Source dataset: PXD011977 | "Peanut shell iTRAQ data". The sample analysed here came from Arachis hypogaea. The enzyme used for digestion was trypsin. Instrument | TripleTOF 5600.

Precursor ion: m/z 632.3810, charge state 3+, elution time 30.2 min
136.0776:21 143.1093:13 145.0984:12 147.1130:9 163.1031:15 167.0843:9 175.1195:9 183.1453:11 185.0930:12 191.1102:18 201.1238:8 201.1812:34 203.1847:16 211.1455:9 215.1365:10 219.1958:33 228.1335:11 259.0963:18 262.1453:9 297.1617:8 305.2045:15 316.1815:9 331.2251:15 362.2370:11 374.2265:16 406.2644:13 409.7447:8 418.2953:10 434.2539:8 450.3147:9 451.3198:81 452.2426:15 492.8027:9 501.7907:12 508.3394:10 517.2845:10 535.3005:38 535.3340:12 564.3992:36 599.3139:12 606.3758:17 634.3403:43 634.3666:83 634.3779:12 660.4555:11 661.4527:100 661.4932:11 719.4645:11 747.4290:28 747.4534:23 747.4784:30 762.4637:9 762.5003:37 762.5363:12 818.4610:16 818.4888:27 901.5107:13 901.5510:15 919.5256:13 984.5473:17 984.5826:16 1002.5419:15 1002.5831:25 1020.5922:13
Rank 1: (itraq8)-TEVLATTITPLK(itraq8) (secure, 99%)
Modified residues: an iTRAQ 8-plex tag on the N-terminus and an iTRAQ 8-plex tag on K12
Formula: C72[13C]14H151N19[15N]2O25
Error: -20.5 ppm
Bond coverage: 11 of 11
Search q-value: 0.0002
Observed mass: 1894.121 Da
Residues the ladder does not order: none
What each peak is:
- 211.1455: int. PL
- 215.1365: int. TI
- 331.2251: y3^2
- 406.2644: b1
- 451.3198: y1
- 517.2845: b2-18
- 535.3005: b2
- 564.3992: y2
- 606.3758: a3
- 634.3666: b3
- 661.4527: y3
- 747.4534: b4
- 762.5003: y4
- 818.4888: b5
- 919.5256: b6
- 1002.5831: b7-18
- 1020.5922: b7